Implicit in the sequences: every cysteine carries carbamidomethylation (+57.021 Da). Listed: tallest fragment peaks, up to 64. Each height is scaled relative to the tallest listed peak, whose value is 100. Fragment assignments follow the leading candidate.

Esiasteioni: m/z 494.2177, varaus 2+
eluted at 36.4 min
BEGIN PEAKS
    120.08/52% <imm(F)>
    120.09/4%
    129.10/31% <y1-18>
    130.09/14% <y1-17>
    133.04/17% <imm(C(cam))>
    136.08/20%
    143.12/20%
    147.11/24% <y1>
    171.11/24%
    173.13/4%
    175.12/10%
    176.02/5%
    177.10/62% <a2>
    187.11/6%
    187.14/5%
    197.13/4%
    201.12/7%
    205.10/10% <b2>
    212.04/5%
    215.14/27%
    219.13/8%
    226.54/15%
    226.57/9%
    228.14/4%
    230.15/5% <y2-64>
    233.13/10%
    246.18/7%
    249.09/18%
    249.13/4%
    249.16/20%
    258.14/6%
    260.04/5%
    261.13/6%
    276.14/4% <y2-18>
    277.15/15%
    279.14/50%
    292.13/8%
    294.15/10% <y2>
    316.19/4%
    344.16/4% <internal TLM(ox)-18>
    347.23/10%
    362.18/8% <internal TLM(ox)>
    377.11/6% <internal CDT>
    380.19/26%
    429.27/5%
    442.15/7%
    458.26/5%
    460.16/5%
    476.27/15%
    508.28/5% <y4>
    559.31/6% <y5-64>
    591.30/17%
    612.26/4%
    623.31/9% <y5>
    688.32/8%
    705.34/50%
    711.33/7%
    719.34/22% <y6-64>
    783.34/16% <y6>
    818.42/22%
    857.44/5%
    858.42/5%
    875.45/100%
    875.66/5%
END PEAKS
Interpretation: GFCDTLM(ox)K, probability 0.99
Bonds covered: 5 of 7; Source protein: DAK2 domain-containing protein (CBS1_08250, A0ABX5QTW3); Residues: 93-100; Taxon: Fervidobacterium changbaicum; Order taken from the database: G1-F2, T5-L6

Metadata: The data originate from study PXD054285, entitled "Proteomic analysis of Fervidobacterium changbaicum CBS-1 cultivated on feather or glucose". Material from Fervidobacterium changbaicum was analysed. The digest was prepared with trypsin. Instrument of acquisition: Orbitrap Exploris 480.